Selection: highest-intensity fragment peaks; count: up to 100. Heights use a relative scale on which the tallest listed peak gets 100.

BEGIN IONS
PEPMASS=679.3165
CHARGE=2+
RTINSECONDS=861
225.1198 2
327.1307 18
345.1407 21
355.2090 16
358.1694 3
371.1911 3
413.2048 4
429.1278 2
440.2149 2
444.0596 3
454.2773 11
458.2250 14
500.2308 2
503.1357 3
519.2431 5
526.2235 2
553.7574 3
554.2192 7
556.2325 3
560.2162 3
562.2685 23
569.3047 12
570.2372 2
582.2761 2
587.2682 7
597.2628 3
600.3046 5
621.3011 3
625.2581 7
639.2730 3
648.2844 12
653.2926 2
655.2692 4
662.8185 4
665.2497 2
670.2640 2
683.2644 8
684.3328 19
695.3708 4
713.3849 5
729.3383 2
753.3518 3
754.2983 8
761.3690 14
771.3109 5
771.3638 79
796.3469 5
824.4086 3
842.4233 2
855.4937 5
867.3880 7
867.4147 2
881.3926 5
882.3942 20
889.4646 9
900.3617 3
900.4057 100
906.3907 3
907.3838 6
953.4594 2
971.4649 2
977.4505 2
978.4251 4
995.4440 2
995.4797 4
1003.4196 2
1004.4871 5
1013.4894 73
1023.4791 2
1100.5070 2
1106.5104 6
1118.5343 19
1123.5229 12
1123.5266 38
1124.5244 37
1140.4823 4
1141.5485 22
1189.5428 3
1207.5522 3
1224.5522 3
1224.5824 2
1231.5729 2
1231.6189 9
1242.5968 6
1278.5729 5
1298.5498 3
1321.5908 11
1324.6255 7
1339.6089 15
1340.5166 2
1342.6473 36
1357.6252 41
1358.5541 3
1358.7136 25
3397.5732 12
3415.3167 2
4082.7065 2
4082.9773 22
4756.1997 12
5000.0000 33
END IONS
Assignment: DTQLESDDVHAK
Match probability: 99%
Modifications: none; Chemical formula: C55H88N16O24; Calculated mass: 1356.6157 Da; Intensity explained: 53%; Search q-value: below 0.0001; From protein: non-specific serine/threonine protein kinase (XAT740_LOCUS40060, A0A815TMS6); Protein positions: 1689-1700
Assignments:
| m/z | ion |
|---|---|
| 355.2090 | y3 +HAK |
| 454.2773 | y4 +V |
| 569.3047 | y5 +D |
| 684.3328 | y6 +D |
| 771.3638 | y7 +S |
| 900.4057 | y8 +E |
| 1013.4894 | y9 +L |
| 1141.5485 | y10 +Q |
| 1242.5968 | y11 +T |
| 345.1407 | b3 +DTQ |
| 458.2250 | b4 +L |
| 587.2682 | b5 +E |
| 1003.4196 | b9 |
| 1140.4823 | b10 +H |
| 753.3518 | y7-H2O |
| 882.3942 | y8-H2O |
| 995.4797 | y9-H2O |
| 1124.5244 | y10-NH3 |
| 562.2685 | y10-H2O++ |
| 1224.5824 | y11-H2O |
| 327.1307 | b3-H2O |
| 440.2149 | b4-H2O |
| 570.2372 | b5-NH3 |
| 771.3109 | b7-H2O |
| 597.2628 | b11-H2O++ |
| 1357.6252 | prec |
| 371.1911 | int(QLE) |

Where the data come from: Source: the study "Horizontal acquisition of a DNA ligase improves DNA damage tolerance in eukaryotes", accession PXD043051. Material from Adineta vaga was analysed. Conditions of this sample: material: whole animal soluble protein extract. The peptides result from digestion with trypsin. Instrument = timsTOF Pro.